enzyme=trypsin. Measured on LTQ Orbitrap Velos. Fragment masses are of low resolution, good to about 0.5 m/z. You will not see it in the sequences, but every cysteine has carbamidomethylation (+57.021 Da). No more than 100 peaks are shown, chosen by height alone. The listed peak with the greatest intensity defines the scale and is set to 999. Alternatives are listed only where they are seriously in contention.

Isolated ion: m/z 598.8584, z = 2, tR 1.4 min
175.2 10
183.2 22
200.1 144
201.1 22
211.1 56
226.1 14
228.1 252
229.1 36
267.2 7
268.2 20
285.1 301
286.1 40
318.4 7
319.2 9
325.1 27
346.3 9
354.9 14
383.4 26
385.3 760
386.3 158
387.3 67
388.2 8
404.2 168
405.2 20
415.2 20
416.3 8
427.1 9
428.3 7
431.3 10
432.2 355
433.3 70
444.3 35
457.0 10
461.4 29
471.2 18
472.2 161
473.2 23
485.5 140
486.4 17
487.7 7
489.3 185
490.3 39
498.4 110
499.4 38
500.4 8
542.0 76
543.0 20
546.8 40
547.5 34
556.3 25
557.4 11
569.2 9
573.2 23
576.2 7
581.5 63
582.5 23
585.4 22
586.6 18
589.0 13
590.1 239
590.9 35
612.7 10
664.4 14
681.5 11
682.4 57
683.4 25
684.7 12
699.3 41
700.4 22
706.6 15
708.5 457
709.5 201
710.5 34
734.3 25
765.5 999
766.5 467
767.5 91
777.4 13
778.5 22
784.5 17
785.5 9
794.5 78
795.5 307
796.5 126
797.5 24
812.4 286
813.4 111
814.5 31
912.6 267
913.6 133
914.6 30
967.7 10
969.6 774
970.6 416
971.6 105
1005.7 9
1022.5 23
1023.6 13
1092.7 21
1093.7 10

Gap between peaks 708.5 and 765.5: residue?
The interval measures 57.0 and matches glycine (G), residue mass 57.0.

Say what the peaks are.
m/z 200.1: a2
m/z 211.1: b2-17
m/z 228.1: b2
m/z 285.1: b3
m/z 383.4: y7(2+)
m/z 385.3: y3
m/z 386.3: y3+i
m/z 404.2: a4
m/z 415.2: b4-17
m/z 416.3: b4-17+i
m/z 432.2: b4
m/z 433.3: b4+i
m/z 472.2: b5-17
m/z 473.2: b5-17+i
m/z 485.5: y9(2+)
m/z 489.3: b5
m/z 490.3: b5+i
m/z 498.4: y4
m/z 499.4: y4+i
m/z 542.0: y10(2+)
m/z 590.1: precursor-18(2+)
m/z 682.4: b7-17
m/z 683.4: b7-17+i
m/z 699.3: b7
m/z 700.4: b7+i
m/z 708.5: y6
m/z 709.5: y6+i
m/z 765.5: y7
m/z 766.5: y7+i
m/z 794.5: b8-18
m/z 795.5: b8-17
m/z 796.5: b8-17+i
m/z 812.4: b8
m/z 813.4: b8+i
m/z 912.6: y8
m/z 913.6: y8+i
m/z 969.6: y9
m/z 970.6: y9+i
m/z 1022.5: b10
m/z 1023.6: b10+i

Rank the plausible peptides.
1. NLGFGPLLPLR - 99%

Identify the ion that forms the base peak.
The ion observed at m/z 765.5 is y7. It represents the last 7 residues (GPLLPLR), charge 1+.

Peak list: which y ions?
y3, y4, y6, y7, y8, y9 and y10.

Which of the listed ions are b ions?
b2, b3, b4, b5, b7, b8 and b10.

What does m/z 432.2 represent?
The ion observed at m/z 432.2 is b4. It represents the first 4 residues (NLGF), charge 1+.